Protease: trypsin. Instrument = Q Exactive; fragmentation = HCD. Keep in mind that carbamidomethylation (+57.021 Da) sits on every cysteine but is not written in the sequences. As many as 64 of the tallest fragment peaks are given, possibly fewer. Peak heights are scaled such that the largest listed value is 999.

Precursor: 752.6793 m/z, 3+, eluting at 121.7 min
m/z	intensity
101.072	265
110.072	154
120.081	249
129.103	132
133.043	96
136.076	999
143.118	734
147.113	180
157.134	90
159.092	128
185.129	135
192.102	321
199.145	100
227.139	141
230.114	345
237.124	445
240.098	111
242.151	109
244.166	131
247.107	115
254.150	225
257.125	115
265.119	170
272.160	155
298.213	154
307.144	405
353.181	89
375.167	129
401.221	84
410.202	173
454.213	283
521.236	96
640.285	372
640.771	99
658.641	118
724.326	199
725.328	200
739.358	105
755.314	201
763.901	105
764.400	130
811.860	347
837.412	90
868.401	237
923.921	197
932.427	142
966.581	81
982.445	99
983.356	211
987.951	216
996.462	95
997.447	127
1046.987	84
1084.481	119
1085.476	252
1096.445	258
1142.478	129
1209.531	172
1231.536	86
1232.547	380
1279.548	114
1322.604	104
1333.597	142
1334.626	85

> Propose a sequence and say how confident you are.
YTQQILTEHCNEVWFCK (confident)

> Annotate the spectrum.
147.113 = y1, 307.144 = y2, 454.213 = y3, 640.285 = y4, 739.358 = y5, 868.401 = y6, 982.445 = y7, 1142.478 = y8, 1279.548 = y9, 755.314 = y11^2+, 811.860 = y12^2+, 932.427 = y14^2+, 996.462 = y15^2+, 1046.987 = y16^2+, 265.119 = b2, 521.236 = b4, 129.103 = y1-H2O, 923.921 = y14-NH3^2+, 987.951 = y15-NH3^2+, 247.107 = b2-H2O, 375.167 = b3-H2O, 237.124 = a2, 230.114 = int TQ, 242.151 = int QI, 257.125 = int QQ, 101.072 = imm(Q), 110.072 = imm(H), 120.081 = imm(F), 133.043 = imm(C(cam)), 136.076 = imm(Y), 159.092 = imm(W)

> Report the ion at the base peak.
The peak at m/z 136.076 is the ion imm(Y), which here means the immonium ion of tyrosine.

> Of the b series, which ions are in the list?
b2 and b4.

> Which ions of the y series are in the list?
y1, y2, y3, y4, y5, y6, y7, y8, y9, y11, y12, y14, y15 and y16.